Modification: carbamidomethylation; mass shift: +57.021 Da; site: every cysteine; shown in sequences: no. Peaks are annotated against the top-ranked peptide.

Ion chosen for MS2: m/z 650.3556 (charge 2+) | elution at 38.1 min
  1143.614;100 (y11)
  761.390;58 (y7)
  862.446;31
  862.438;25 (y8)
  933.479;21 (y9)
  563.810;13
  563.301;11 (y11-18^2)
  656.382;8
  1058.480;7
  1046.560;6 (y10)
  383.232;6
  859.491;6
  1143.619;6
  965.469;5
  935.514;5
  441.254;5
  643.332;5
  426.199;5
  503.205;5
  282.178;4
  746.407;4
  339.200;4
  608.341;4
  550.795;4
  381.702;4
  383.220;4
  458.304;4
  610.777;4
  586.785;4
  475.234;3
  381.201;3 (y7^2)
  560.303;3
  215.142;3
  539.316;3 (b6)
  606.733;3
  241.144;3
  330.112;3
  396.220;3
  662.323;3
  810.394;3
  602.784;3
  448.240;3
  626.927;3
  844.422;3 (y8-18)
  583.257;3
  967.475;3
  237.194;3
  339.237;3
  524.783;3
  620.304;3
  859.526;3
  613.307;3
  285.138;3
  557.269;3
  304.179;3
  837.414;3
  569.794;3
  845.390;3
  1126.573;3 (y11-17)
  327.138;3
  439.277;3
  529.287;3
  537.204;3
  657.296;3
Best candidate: GVPIATPVFDGAR
Probability: 0.90
Mods: none
Chemical formula: C59H94N16O17
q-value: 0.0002
Source protein: DNA-directed RNA polymerase subunit beta (rpoB, B8GZW7)
Residues the ladder does not order: G1-V2, P7-R13

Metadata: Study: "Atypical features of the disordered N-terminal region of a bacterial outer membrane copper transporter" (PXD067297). Sampled organism(s): Caulobacter vibrioides NA1000. The sample: strain: NA1000; medium: PYE. Digestion: trypsin. Instrument | timsTOF Pro.